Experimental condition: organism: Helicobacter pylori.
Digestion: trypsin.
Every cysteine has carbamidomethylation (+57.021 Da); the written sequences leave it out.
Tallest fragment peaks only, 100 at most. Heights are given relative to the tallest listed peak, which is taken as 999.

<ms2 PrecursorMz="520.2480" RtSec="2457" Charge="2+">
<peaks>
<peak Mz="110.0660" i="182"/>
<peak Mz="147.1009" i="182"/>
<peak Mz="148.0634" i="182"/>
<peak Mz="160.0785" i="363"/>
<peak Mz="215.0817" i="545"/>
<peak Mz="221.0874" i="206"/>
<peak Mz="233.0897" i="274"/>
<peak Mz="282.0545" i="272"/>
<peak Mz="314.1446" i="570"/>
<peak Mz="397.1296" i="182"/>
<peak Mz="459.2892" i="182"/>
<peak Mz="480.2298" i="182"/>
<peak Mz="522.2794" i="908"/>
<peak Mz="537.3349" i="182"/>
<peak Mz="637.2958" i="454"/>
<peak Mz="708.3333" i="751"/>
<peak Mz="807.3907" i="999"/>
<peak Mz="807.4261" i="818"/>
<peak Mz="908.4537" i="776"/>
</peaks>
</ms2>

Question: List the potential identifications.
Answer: MTVADFEAR - 0.99

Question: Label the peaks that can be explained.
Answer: b2-H2O (215.0817) | y5 (637.2958) | y6 (708.3333) | y7 (807.3907) | y8 (908.4537)

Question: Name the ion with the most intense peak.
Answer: The peak at m/z 807.3907 belongs to y7, i.e. the last 7 residues (VADFEAR), charge 1+.